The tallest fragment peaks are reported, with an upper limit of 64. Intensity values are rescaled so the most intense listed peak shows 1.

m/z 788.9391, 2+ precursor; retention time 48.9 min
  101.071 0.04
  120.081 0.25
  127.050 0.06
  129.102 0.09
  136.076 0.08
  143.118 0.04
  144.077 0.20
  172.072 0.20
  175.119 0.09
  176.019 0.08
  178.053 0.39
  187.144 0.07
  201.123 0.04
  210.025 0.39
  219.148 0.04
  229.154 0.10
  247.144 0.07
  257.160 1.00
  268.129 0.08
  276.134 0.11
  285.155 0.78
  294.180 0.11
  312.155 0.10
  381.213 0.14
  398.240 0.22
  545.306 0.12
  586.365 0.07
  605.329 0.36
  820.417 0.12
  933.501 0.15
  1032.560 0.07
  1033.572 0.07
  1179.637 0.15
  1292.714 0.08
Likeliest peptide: (cam)-NLLFVISQPDVFK, moderate
Precursor neutral mass: 1575.864 Da
Identified fragments: 101.071 [Q immonium], 120.081 [F immonium], 129.102 [y1-18], 144.077 [a1], 172.072 [b1], 201.123 [internal IS], 219.148 [internal FV-28], 247.144 [internal FV], 257.160 [a2], 268.129 [b2-17], 285.155 [b2], 294.180 [y2], 312.155 [internal PDV], 381.213 [b3-17], 398.240 [b3], 545.306 [b4], 605.329 [y5], 820.417 [y7], 933.501 [y8], 1032.560 [y9], 1033.572 [y9 isotope], 1179.637 [y10], 1292.714 [y11]

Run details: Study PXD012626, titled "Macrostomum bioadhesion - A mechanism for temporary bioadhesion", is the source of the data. Source species: Macrostomum lignano. Recorded for this sample: strain: DV1; material: adhesive footprints. Proteins were proteolysed with trypsin. The instrument was Q Exactive, and the fragmentation method was HCD.